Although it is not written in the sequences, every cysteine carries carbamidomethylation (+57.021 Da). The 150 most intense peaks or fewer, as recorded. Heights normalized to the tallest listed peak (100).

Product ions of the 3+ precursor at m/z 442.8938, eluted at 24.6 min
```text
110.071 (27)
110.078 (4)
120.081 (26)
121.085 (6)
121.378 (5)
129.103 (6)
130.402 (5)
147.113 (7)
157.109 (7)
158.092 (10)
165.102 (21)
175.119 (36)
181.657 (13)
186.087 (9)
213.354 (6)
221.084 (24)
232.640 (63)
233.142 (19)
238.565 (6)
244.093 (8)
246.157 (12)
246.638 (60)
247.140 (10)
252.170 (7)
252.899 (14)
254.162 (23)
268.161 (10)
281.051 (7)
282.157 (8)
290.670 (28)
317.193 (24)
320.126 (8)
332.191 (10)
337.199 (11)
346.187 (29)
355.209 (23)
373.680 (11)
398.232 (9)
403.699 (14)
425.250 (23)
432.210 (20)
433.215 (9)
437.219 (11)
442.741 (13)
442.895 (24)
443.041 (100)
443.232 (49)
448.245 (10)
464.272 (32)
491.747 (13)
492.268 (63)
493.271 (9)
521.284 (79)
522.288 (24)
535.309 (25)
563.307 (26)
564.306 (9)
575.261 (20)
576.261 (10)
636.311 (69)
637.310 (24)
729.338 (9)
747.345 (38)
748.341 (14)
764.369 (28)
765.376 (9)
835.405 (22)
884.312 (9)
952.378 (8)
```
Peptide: RPTHAQDGFAAR
Estimated probability: 99%
Runners-up: nothing close
Theoretical neutral mass: 1325.6589 Da | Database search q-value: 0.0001 | Organism: Mycobacterium tuberculosis | Measured neutral mass: 1325.660 Da | Order taken from the database: R1-P2
Peaks accounted for: y1 +R = 175.119, y2 +A = 246.157, y3 +A = 317.193, y5 +GF = 521.284, y6 +D = 636.311, y7 +Q = 764.369, y8 +A = 835.405, b2 +RP = 254.162, b3 +T = 355.209, b4 +H = 492.268, b4²⁺ = 246.638, b5 +A = 563.307, b5²⁺ = 282.157, b6²⁺ +Q = 346.187, b7²⁺ +D = 403.699, b8²⁺ +G = 432.210, y1-H2O = 157.109, y1-NH3 = 158.092, y7-NH3 = 747.345, y7-H2O²⁺ = 373.680, b3-H2O = 337.199, a4 = 464.272, a5 = 535.309, p-NH3³⁺ = 437.219, p³⁺ = 442.895, int(QD) = 244.093, int(DGF) = 320.126, imm(H) = 110.071, imm(F) = 120.081, imm(F) isotope = 121.085, b4²⁺ isotope = 247.140, b4 isotope = 493.271, y5 isotope = 522.288, b5 isotope = 564.306, y6 isotope = 637.310, y7 isotope = 765.376

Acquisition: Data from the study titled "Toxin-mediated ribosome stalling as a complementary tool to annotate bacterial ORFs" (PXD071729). The material is from Mycobacterium tuberculosis H37Rv. Proteolytic enzyme: trypsin. Which instrument? Orbitrap Eclipse.